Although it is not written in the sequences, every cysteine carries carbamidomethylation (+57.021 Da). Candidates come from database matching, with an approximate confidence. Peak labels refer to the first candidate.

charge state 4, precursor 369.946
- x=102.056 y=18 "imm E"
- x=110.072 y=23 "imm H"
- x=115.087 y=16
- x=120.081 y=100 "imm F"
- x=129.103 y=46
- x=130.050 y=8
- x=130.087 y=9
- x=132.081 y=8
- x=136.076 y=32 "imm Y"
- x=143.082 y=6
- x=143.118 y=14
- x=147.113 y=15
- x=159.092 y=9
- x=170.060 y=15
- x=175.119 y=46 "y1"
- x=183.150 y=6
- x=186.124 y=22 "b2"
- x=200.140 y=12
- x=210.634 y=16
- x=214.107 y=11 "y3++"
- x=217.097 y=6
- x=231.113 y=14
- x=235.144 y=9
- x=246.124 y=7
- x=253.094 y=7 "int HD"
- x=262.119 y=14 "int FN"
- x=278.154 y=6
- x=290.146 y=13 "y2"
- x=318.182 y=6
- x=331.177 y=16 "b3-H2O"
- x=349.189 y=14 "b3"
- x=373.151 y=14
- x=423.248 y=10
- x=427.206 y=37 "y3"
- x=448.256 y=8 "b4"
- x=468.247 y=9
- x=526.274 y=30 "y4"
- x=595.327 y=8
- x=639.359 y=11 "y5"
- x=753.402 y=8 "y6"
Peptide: GKYVEFNLVHDR, near certain
Modified residues: none | Explained intensity: 60% | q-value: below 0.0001 | Protein match: coproporphyrinogen oxidase (NCU01546, F5H9D4) | Position in protein: 346-357 | Residues the ladder does not order: G1-K2, E5-F6

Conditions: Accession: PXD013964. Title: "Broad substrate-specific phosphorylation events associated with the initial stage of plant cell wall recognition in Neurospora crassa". The sample was prepared from Neurospora crassa. The sample: strain: FGSC 2489; genotype: wild type; medium: Vogel's salts, pre-grown on 2% sucrose; treatment: D-galacturonic acid + L-rhamnose; dose: 1 mM each; time: 2 minute. The peptides come from proteins digested with trypsin. Which instrument? Q Exactive.